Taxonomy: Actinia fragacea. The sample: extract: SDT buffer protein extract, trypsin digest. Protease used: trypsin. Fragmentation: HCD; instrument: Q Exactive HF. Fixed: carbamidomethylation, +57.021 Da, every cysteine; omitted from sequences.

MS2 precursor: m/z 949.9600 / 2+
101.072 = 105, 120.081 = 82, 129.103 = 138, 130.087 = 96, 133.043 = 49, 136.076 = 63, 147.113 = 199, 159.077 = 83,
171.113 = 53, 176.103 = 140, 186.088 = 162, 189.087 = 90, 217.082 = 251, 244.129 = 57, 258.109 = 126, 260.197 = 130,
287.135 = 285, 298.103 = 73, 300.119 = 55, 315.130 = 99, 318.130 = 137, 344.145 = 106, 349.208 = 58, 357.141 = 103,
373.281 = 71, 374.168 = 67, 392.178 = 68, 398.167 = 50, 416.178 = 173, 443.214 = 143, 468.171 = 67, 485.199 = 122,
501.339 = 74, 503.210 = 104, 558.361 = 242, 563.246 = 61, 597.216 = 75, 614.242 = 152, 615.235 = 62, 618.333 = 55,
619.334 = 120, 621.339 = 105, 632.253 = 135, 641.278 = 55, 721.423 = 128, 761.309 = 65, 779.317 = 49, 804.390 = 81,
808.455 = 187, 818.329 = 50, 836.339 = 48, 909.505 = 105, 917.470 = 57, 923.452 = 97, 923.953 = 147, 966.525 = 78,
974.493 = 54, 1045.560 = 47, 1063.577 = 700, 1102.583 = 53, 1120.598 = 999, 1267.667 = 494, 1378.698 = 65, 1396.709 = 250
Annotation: 101.072 = Imm-Q, 120.081 = Imm-F, 129.103 = y1-H2O, 130.087 = y1-NH3, 136.076 = Imm-Y, 147.113 = y1, 159.077 = internal TG, 186.088 = internal GQ, 189.087 = a2, 217.082 = b2, 258.109 = internal QE, 260.197 = y2, 287.135 = internal TGQ, 300.119 = b3-H2O, 315.130 = internal GQE, 318.130 = b3, 357.141 = b4-H2O, 373.281 = y3, 416.178 = internal ETGQ, 485.199 = b5-H2O, 501.339 = y5, 503.210 = b5, 558.361 = y6, 563.246 = internal PGTSYG, 614.242 = b6-H2O, 632.253 = b6, 721.423 = y7, 761.309 = b7-H2O, 779.317 = b7, 808.455 = y8, 818.329 = b8-H2O, 836.339 = b8, 909.505 = y9, 966.525 = y10, 1045.560 = y11-H2O, 1063.577 = y11, 1102.583 = y12-H2O, 1120.598 = y12, 1267.667 = y13, 1378.698 = y14-H2O, 1396.709 = y14
Candidates, best first:
  SETGQEFGPGTSYGGALIK (very high)
PTMs: none | Elemental formula: C83H127N21O30 | Mass error: -0.2 ppm | Explained intensity: 78% | Cleavages seen: 15 of 18 | Protein: Endophilin-B1-like isoform X1 (LOC116304926, A0A6P8IU63) | Precursor neutral mass: 1897.905 Da | Termini: one end was not made by the enzyme | Order not fixed by the main ion series: S1-E2, G4-Q5, G15-A16